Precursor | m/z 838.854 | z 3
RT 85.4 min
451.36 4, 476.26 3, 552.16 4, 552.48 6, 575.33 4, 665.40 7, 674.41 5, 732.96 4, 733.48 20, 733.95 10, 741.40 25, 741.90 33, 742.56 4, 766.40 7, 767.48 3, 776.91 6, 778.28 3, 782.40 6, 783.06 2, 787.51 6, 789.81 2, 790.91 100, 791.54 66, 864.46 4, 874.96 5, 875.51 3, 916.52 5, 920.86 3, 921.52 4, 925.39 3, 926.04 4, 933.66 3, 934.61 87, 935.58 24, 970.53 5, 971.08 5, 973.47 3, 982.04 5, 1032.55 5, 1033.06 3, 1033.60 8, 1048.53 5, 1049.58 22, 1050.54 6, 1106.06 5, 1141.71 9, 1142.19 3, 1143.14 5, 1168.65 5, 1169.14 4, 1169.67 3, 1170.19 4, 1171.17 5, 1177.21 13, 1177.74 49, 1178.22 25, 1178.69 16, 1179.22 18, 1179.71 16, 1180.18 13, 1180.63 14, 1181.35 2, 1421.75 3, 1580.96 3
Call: [+304.2071]-NGVVLFDK[+304.2071]VPATLTK[+304.2071] 0.99
Chemical formula: C98[13C]21H199N21[15N]6O30; Calculated monoisotopic mass: 2513.5403 Da; Bond coverage: 10 of 14; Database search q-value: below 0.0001; From protein: Htaa domain-containing protein (KY5_2268c, A0A291Q6Z4); Position in protein: 382-396; Measured neutral mass: 2513.540 Da; Stretches of unproven order: N1-G2, F6-D7, V9-A11
What each peak is:
451.36 4 = y1+, 476.26 3 = b2+, 552.16 4 = unknown, 552.48 6 = y2+, 575.33 4 = b3+, 665.40 7 = y3+, 674.41 5 = b4+, 732.96 4 = unknown, 733.48 20 = y8++, 733.95 10 = unknown, 741.40 25 = unknown, 741.90 33 = b8++, 742.56 4 = unknown, 766.40 7 = y4+, 767.48 3 = y4+ isotope, 776.91 6 = unknown, 778.28 3 = unknown, 782.40 6 = unknown, 783.06 2 = unknown, 787.51 6 = b5+, 789.81 2 = unknown, 790.91 100 = y9++ or b9++, 791.54 66 = unknown, 864.46 4 = y10++, 874.96 5 = b11++, 875.51 3 = unknown, 916.52 5 = unknown, 920.86 3 = unknown, 921.52 4 = unknown, 925.39 3 = unknown, 926.04 4 = unknown, 933.66 3 = unknown, 934.61 87 = y6+ or b6+, 935.58 24 = unknown, 970.53 5 = y12++, 971.08 5 = unknown, 973.47 3 = unknown, 982.04 5 = b13++, 1032.55 5 = unknown, 1033.06 3 = unknown, 1033.60 8 = y7+, 1048.53 5 = unknown, 1049.58 22 = b7+, 1050.54 6 = b7+ isotope, 1106.06 5 = unknown, 1141.71 9 = unknown, 1142.19 3 = unknown, 1143.14 5 = unknown, 1168.65 5 = unknown, 1169.14 4 = unknown, 1169.67 3 = unknown, 1170.19 4 = unknown, 1171.17 5 = unknown, 1177.21 13 = unknown, 1177.74 49 = unknown, 1178.22 25 = unknown, 1178.69 16 = unknown, 1179.22 18 = unknown, 1179.71 16 = unknown, 1180.18 13 = unknown, 1180.63 14 = unknown, 1181.35 2 = unknown, 1421.75 3 = unknown, 1580.96 3 = unknown

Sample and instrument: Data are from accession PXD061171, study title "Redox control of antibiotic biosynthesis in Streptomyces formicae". Sample organism: Streptomyces formicae. The sample: material: whole-cell biomass; medium: SFM agar; time: 5 days growth. The digesting enzyme was trypsin. Spectra were recorded on Orbitrap Eclipse using CID fragmentation. Fragment tolerance: 0.5 m/z.